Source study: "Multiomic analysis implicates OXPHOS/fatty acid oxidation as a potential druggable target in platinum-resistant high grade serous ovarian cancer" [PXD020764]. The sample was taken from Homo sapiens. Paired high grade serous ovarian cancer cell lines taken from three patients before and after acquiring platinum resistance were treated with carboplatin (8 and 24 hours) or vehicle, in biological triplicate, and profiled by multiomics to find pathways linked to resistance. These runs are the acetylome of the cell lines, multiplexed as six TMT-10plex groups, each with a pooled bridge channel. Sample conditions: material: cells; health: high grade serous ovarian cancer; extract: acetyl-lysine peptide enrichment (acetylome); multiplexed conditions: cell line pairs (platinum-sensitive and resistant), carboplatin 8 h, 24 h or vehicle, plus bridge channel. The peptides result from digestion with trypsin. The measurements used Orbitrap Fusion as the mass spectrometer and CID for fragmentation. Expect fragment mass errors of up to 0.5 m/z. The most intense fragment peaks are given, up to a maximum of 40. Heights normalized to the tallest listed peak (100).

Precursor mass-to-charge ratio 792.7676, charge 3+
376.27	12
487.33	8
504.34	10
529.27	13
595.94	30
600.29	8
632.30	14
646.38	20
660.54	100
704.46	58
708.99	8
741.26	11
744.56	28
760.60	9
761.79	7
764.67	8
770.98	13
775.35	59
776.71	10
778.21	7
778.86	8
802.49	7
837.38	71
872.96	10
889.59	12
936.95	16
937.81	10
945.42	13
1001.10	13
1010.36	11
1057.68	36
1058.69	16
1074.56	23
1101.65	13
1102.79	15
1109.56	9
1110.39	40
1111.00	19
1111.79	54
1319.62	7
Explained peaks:
ion	m/z
y1	376.27
y2	504.34
y3	632.30
y4	802.49
y5	889.59
y7	1057.68
y7^2	529.27
y10^2	837.38
y12^2	945.42
b4	704.46
b6^2	595.94
b7	1319.62
b7^2	660.54
b8^2	708.99
b9^2	744.56
b11^2	872.96
b12^2	936.95
y2-17	487.33
b10-18^2	778.86
y7 M+1	1058.69
Possible identities: {"[TMT6plex]-EETDK[TMT6plex]EEPASK[Acetyl]QQK[TMT6plex]": "99%"}
Modified residues: a TMT 6/10/11-plex tag on the N-terminus, a TMT 6/10/11-plex tag on K5, acetylation on K11 and a TMT 6/10/11-plex tag on K14
Chemical formula: C93[13C]12H173N22[15N]3O36
Mass error: +0.9 ppm
Explained intensity: 57%
Bonds covered: 10 of 13
Source protein: Lupus La protein (SSB, P05455)
Protein positions: 387-400
Precursor neutral mass: 2375.281 Da
Order not fixed by the main ion series: E1-E2, T3-D4, K5-E6